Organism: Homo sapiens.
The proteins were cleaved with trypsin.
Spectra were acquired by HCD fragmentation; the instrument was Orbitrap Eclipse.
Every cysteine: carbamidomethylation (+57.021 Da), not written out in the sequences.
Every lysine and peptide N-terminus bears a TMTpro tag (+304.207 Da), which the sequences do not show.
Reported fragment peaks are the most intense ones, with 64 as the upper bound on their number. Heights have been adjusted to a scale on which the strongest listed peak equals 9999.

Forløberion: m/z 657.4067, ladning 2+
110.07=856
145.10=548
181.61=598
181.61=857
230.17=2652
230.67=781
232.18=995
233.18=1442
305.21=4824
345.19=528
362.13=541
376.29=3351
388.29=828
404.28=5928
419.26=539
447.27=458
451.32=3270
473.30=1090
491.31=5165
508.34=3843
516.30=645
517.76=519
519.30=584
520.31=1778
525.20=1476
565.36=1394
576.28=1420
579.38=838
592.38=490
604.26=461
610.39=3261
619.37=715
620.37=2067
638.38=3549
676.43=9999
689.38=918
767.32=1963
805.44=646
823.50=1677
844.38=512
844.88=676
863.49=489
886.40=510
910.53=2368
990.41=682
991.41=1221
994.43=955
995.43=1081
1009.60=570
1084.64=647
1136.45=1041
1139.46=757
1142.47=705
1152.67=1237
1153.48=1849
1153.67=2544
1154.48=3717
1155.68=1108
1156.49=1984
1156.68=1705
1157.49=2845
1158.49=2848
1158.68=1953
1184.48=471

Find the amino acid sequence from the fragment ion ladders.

A precursor at m/z 657.4067 with charge 2+ means a neutral mass of 1312.799 Da.

y ions in order from the C-terminus, measured from water plus a proton (19.018):
y1 451.32: +432.30 = K(+304.21)
y2 508.34: +57.02 = G
y3 579.38: +71.04 = A
y4 676.43: +97.05 = P
y5 823.50: +147.07 = F
y6 910.53: +87.03 = S
What is left from the last y ion to MH+: 403.28 = V with the terminal +304.21

The b series is read from the N-terminus and starts from a proton (1.007):
b1 404.28: +403.27 = V with the terminal +304.21
b2 491.31: +87.03 = S
b3 638.38: +147.07 = F
b ion 863.49: +225.11 = a gap, perhaps P + Q
Subtract the last b ion from the whole peptide (MH+, less water): 432.31 = K(+304.21)

Match = VSFPAGK, mass (calc.) = 1312.800 Da.

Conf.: 99%
Identified fragments: {"305.21": "intact tag", "376.29": "a1", "404.28": "b1", "451.32": "y1", "473.30": "b2-H2O", "491.31": "b2", "508.34": "y2", "579.38": "y3", "610.39": "a3", "620.37": "b3-H2O", "638.38": "b3", "676.43": "y4", "823.50": "y5", "863.49": "b6", "910.53": "y6"}